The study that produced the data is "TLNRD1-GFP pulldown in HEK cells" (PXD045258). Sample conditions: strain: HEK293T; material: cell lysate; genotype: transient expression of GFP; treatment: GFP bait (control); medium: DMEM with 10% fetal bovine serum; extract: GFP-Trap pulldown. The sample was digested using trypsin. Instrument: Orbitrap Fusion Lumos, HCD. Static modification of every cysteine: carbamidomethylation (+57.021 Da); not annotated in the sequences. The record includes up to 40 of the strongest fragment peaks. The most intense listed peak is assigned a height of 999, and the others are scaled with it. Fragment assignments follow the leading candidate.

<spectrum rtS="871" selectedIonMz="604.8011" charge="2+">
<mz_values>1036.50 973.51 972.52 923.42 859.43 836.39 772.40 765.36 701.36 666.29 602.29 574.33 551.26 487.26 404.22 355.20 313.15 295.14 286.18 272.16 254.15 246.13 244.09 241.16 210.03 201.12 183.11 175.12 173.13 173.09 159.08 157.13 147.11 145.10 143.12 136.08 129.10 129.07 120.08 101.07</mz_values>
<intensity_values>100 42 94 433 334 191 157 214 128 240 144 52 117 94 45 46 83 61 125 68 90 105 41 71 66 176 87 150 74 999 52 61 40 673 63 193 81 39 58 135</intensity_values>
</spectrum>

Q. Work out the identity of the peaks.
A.
- 175.12: y1
- 404.22: y3
- 551.26: y4
- 666.29: y5
- 765.36: y6
- 836.39: y7
- 923.42: y8
- 1036.50: y9
- 173.09: b2
- 286.18: b3
- 487.26: y4-CH4SO
- 602.29: y5-CH4SO
- 701.36: y6-CH4SO
- 772.40: y7-CH4SO
- 859.43: y8-CH4SO
- 355.20: b4-H2O
- 145.10: a2
- 159.08: int SA
- 173.13: int LS-CO
- 183.11: int LS-H2O
- 201.12: int LS
- 254.15: int ALS-H2O
- 272.16: int ALS
- 101.07: imm(Q)

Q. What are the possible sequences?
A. TALSAVDM(+15.99)TQR
Confidence: 99%